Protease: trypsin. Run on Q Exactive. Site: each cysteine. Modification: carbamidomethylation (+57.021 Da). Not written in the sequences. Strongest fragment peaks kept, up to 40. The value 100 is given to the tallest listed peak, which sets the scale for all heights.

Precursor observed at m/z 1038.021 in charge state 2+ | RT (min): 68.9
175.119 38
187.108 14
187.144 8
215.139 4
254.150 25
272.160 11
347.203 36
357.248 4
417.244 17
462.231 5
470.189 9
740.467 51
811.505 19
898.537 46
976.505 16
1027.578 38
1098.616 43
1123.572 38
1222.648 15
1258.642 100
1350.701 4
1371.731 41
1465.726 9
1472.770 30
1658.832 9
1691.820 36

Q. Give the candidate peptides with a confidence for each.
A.
1. DVTTGETLCAESAPIILER, probability 99%

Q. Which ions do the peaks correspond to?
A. y1 = 175.119, a2 = 187.108, int TL-CO = 187.144, int TL = 215.139, y3 = 417.244, y6 = 740.467, y7 = 811.505, y8 = 898.537, y9 = 1027.578, y10 = 1098.616, y11 = 1258.642, y12 = 1371.731, y13 = 1472.770, y15 = 1658.832

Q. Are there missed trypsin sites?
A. Zero.

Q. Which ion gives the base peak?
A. Peak at m/z 1258.642, assigned y11: the last 11 residues (CAESAPIILER), charge 1+.